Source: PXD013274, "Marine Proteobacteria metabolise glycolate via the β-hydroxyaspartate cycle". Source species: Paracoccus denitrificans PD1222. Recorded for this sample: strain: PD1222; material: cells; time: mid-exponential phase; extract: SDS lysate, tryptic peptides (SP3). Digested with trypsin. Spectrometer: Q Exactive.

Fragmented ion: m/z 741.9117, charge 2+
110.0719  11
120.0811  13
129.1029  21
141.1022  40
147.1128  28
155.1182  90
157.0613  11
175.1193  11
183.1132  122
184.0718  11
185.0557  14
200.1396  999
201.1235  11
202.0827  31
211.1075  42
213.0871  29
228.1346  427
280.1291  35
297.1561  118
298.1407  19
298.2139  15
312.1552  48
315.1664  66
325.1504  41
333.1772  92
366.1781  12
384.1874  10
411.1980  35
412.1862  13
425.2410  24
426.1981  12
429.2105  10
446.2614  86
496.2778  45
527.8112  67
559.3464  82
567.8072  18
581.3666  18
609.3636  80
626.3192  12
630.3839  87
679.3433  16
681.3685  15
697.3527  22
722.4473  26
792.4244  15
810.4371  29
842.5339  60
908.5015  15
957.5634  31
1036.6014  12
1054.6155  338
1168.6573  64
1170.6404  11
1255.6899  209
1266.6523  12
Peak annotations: 147.1128 y1 | 333.1772 y3 | 446.2614 y4 | 559.3464 y5 | 630.3839 y6 | 842.5339 y8 | 957.5634 y9 | 1054.6155 y10 | 527.8112 y10^2+ | 1168.6573 y11 | 1255.6899 y12 | 228.1346 b2 | 315.1664 b3 | 429.2105 b4 | 129.1029 y1-H2O | 1036.6014 y10-H2O | 211.1075 b2-NH3 | 297.1561 b3-H2O | 298.1407 b3-NH3 | 411.1980 b4-H2O | 412.1862 b4-NH3 | 200.1396 a2 | 183.1132 internal IS-H2O | 184.0718 internal SN-H2O | 201.1235 internal IS | 202.0827 internal SN | 213.0871 internal PD | 298.2139 internal LAL | 312.1552 internal PDV | 425.2410 internal PDVL | 426.1981 internal NPDV | 496.2778 internal PDVLA | 609.3636 internal PDVLAL
Candidate: NISNPDVLALIGEK
Est. probability: 99%
Modified residues: none
Formula: C65H111N17O22
Mass error: -0.1 ppm
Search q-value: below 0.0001
Protein: DSBA oxidoreductase (Pden_0952, A1B0L9)
Species: Paracoccus denitrificans
Order not fixed by the main ion series: N1-I2, V7-L8, G12-E13